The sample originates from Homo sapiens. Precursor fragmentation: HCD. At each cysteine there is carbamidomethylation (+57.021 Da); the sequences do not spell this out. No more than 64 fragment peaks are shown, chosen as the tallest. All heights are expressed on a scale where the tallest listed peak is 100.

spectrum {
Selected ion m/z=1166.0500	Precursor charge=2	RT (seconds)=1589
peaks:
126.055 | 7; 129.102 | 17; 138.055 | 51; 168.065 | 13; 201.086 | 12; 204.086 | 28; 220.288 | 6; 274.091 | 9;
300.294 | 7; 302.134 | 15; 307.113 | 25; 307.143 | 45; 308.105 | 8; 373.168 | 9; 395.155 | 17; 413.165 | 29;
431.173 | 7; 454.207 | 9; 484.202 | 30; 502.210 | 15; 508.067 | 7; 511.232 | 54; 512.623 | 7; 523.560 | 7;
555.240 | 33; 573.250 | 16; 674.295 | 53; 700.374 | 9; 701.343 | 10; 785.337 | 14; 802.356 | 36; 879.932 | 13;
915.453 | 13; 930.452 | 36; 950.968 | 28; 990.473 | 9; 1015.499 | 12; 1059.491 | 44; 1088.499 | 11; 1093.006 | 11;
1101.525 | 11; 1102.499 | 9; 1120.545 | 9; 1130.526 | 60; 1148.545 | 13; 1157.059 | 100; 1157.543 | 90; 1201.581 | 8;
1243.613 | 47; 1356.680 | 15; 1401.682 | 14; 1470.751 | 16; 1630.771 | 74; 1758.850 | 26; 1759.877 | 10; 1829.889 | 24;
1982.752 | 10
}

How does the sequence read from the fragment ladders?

The precursor ion (m/z 1166.0500, charge 2+) has a neutral mass of 2330.085 Da.

From a start of water plus a proton (19.018), the y ions read from the C-terminal end:
y2 307.143: +288.125 = a gap that could be C(+57.02) + K
y3 454.207: +147.064 = F
y4 511.232: +57.025 = G
y5 674.295: +163.063 = Y
y6 802.356: +128.061 = Q
y7 930.452: +128.096 = K
y8 1059.491: +129.039 = E
y9 1130.526: +71.035 = A
y10 1243.613: +113.087 = L/I
y11 1356.680: +113.067 = L/I
y13 1630.771: +274.091 = a gap that could be C(+57.02) + N
y14 1758.850: +128.079 = K
y15 1829.889: +71.039 = A
From the last y ion to the whole peptide (MH+): 501.20 = a stretch that the mass alone does not identify

b ladder (N-terminus first), start = proton (1.007):
b2 201.086: +200.079 = a gap that could be A + E
b3 302.134: +101.048 = T
b4 431.173: +129.039 = E
b5 502.210: +71.037 = A
b6 573.250: +71.040 = A
b7 701.343: +128.093 = K
b 1088.499: +387.156 = a stretch that the mass alone does not identify
b 1201.581: +113.082 = L/I

Partial sequence: {200.079}TEAAK{274.091}LLAEKQYGF{288.125}. L stands for leucine or isoleucine, which have the same mass.

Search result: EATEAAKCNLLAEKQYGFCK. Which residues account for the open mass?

200.079: EA, 200.080 by calculation
274.091: C(+57.02)N, 274.074 by calculation
288.125: C(+57.02)K, 288.126 by calculation
Peptide mass: 2330.104 Da (calculated).

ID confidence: highly likely, 90%
What each peak is:
- 129.10: y1-H2O
- 201.09: b2
- 302.13: b3
- 307.14: y2
- 308.11: int FC
- 373.17: int ATEA
- 413.17: b4-H2O
- 431.17: b4
- 454.21: y3
- 484.20: b5-H2O
- 502.21: b5
- 511.23: y4
- 555.24: b6-H2O
- 573.25: b6
- 674.30: y5
- 701.34: b7
- 785.34: y6-NH3
- 802.36: y6
- 879.93: y14 2+
- 915.45: y15 2+
- 930.45: y7
- 950.97: y16 2+
- 1015.50: y17 2+
- 1059.49: y8
- 1088.50: b10
- 1093.01: b19 2+
- 1101.53: y19 2+
- 1130.53: y9
- 1157.06: precursor-H2O 2+
- 1157.54: precursor-NH3 2+
- 1201.58: b11
- 1243.61: y10
- 1356.68: y11
- 1401.68: b13
- 1470.75: y12
- 1630.77: y13
- 1758.85: y14
- 1829.89: y15